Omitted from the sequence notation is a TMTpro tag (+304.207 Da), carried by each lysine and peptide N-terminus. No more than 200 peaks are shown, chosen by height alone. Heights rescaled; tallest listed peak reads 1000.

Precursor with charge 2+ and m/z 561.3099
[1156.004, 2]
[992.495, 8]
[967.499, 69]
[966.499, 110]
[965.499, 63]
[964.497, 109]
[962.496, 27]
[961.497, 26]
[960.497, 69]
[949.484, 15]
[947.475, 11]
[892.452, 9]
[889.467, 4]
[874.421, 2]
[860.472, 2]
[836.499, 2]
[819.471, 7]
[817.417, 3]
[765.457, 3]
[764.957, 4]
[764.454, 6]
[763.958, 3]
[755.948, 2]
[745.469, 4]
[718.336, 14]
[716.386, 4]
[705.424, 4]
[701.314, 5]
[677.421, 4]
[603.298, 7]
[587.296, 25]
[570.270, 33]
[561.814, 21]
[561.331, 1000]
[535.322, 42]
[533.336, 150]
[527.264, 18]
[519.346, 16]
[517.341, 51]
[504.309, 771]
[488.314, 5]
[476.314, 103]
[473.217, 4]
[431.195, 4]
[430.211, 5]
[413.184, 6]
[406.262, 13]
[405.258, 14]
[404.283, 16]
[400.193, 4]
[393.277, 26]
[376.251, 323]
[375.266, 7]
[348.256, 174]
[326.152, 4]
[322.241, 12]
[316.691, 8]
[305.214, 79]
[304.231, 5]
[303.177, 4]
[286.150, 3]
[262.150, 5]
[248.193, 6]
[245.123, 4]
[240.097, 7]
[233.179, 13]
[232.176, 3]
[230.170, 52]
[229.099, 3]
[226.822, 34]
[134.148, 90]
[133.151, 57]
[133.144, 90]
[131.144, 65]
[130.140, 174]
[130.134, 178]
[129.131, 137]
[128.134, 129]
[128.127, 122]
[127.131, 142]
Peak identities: 262.150 y2 | 587.296 y5 | 718.336 y6 | 404.283 b1 | 535.322 b2 | 860.472 b5 | 245.123 y2-NH3 | 473.217 y4-NH3 | 570.270 y5-NH3 | 701.314 y6-NH3 | 305.214 whole tag | 127.131 reporter | 128.127 reporter | 128.134 reporter | 129.131 reporter | 130.134 reporter | 130.140 reporter | 131.144 reporter | 133.144 reporter | 133.151 reporter | 134.148 reporter
Shortlist:
- VMPPMSR [90%]
Mods: only the fixed ones
Share of listed intensity explained: 29%
Observed mass: 1120.605 Da
Order taken from the database: P3-M5, S6-R7

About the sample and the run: Proteolysis: trypsin. Run on Orbitrap Fusion Lumos.